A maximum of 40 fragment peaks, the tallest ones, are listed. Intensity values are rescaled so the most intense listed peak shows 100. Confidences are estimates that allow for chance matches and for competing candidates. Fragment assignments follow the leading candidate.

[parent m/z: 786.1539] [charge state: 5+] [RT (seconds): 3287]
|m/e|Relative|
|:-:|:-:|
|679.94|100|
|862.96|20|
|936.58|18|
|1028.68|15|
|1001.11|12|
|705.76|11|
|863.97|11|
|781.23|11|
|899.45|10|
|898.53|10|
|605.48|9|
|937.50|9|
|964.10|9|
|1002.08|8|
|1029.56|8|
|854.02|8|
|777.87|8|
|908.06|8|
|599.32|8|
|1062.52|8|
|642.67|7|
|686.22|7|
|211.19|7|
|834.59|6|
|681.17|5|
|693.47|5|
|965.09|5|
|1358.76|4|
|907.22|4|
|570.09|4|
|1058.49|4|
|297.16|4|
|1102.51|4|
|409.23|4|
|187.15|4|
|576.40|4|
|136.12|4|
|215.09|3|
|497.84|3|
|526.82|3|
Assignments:
- y3 +FSR, 409.23
- y14++, 834.59
- y16++ +FG, 936.58
- y17++ +E, 1001.11
- b17++, 964.10
- b18++ +E, 1028.68
- b18+++, 686.22
- b16-H2O++, 898.53
- b18-H2O+++, 679.94
- y12++ or y18+++, 705.76
- y15++ or b23-H2O+++, 862.96
Best match: SRTPVQDHRSEQSSMSIEFGQESPEHSFAMDFSR
Assignment confidence: probable, 90%
PTMs: none; Formula: C164H248N50O59S2; Matched intensity: 54%; Bonds covered: 4 of 33; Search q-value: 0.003; Organism: Mus musculus; Observed mass: 3925.733 Da

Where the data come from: Source species: Mus musculus. Experimental condition: strain: Swiss; material: brain synaptic membrane fraction; time: postnatal day 15; extract: immunoprecipitation, on-bead tryptic digest. Proteins were cut into peptides with trypsin. Spectra were acquired by HCD fragmentation; the instrument was Orbitrap Fusion Lumos. The fragment scans are low resolution (about ±0.5 m/z).